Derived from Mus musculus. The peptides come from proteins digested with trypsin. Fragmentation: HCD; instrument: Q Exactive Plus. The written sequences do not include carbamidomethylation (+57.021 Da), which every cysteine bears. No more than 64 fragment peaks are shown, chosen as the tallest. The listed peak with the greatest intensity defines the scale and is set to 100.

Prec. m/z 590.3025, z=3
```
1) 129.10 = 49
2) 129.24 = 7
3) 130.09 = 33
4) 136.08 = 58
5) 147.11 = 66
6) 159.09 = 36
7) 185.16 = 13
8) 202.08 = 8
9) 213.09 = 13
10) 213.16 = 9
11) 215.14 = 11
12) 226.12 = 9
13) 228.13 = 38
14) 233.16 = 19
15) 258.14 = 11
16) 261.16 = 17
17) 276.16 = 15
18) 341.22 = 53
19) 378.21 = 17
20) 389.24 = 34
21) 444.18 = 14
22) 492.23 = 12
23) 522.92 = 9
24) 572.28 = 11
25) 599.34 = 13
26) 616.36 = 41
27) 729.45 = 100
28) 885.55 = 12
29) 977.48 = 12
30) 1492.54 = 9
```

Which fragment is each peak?
147.11 -> y1 +K, 276.16 -> y2 +E, 389.24 -> y3 +L, 616.36 -> y5 +NL, 729.45 -> y6 +I, 885.55 -> y8 +GV, 261.16 -> b2 +LF, 492.23 -> b4 +AC, 129.10 -> y1-H2O, 130.09 -> y1-NH3, 258.14 -> y2-H2O, 599.34 -> y5-NH3, 233.16 -> a2, 185.16 -> VI-CO internal, 213.16 -> VI internal, 228.13 -> IN internal, 341.22 -> INL internal, 136.08 -> imm. Y

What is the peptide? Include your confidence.
LFACYNDGVINLLEK (very high)

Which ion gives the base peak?
It is y6 at m/z 729.45: the last 6 residues (INLLEK), charge 1+.